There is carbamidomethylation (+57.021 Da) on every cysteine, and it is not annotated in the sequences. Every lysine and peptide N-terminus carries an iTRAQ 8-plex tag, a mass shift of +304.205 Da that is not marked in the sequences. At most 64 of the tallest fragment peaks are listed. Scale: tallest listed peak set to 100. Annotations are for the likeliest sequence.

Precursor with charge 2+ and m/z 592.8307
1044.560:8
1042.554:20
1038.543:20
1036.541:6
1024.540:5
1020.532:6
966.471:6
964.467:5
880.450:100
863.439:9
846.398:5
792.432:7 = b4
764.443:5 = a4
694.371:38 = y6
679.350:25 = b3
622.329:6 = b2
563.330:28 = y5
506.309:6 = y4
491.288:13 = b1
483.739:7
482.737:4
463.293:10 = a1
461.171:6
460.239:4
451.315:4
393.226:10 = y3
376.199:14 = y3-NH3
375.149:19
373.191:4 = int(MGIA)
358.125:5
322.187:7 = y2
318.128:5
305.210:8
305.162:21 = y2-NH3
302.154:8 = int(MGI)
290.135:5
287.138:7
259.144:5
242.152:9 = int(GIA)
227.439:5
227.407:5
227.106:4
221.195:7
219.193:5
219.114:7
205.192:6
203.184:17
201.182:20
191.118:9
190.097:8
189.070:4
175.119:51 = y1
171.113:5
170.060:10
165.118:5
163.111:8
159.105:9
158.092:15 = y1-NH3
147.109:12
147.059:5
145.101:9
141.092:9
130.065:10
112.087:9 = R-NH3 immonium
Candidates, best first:
- WMGIAFR 0.99
PTMs: only the fixed ones
Elemental formula: C49[13C]7H85N14[15N]O11S
Theoretical neutral mass: 1183.6479 Da
Precursor mass error: -0.9 ppm
Bond coverage: 6 of 6
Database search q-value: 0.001
Source protein: Heteroous nuclear ribonucleoprotein U like 1 (HNRNPUL1, A0A452EQB5)
Residues: 329-335
Measured neutral mass: 1183.647 Da

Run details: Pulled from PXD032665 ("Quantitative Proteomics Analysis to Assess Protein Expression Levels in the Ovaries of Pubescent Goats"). The sample analysed here came from Capra hircus. The enzyme used for digestion was trypsin. Spectra were acquired on Q Exactive HF.